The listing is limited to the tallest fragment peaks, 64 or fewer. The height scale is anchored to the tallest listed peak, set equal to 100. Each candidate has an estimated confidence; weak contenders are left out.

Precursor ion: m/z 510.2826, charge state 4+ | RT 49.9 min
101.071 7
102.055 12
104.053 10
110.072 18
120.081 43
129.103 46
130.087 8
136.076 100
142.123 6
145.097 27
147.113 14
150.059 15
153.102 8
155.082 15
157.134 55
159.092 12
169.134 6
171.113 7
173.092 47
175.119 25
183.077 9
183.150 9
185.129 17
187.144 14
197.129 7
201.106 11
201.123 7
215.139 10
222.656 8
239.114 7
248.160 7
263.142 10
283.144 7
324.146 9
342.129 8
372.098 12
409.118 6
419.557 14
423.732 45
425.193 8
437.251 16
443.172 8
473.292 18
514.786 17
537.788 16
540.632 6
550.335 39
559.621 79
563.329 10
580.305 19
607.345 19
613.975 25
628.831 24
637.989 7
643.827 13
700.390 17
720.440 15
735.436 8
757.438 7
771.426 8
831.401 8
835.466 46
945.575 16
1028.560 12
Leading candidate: LTWHTPEDIPIKPVYTK, 0.90
Mods: none; Calculated mass: 2037.0935 Da; Precursor error: +3.8 ppm; Cleavages seen: 7 of 16; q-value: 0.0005; Stretches of unproven order: L1-T2, W3-T5, P6-I9, P10-I11, P13-Y15
Explained peaks:
101.071 7 n/a
102.055 12 E immonium
104.053 10 n/a
110.072 18 H immonium
120.081 43 n/a
129.103 46 y_1-H2O+
130.087 8 y_1-NH3+
136.076 100 Y immonium
142.123 6 n/a
145.097 27 n/a
147.113 14 y_1+
150.059 15 n/a
153.102 8 n/a
155.082 15 n/a
157.134 55 n/a
159.092 12 W immonium
169.134 6 n/a
171.113 7 n/a
173.092 47 n/a
175.119 25 n/a
183.077 9 n/a
183.150 9 n/a
185.129 17 n/a
187.144 14 a_2+
197.129 7 b_2-H2O+
201.106 11 n/a
201.123 7 n/a
215.139 10 b_2+
222.656 8 n/a
239.114 7 n/a
248.160 7 y_2+
263.142 10 n/a
283.144 7 n/a
324.146 9 n/a
342.129 8 int(PED)
372.098 12 n/a
409.118 6 n/a
419.557 14 n/a
423.732 45 n/a
425.193 8 int(TWH)
437.251 16 n/a
443.172 8 n/a
473.292 18 y_8++
514.786 17 n/a
537.788 16 n/a
540.632 6 n/a
550.335 39 n/a
559.621 79 n/a
563.329 10 n/a
580.305 19 n/a
607.345 19 y_5+
613.975 25 n/a
628.831 24 n/a
637.989 7 n/a
643.827 13 n/a
700.390 17 y_12++
720.440 15 n/a
735.436 8 y_6+
757.438 7 n/a
771.426 8 n/a
831.401 8 n/a
835.466 46 n/a
945.575 16 y_8+
1028.560 12 n/a

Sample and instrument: The sample is from Actinia fragacea. Sample details: extract: SDT buffer protein extract, trypsin digest. The proteins underwent trypsin digestion. Instrument: Q Exactive HF, HCD.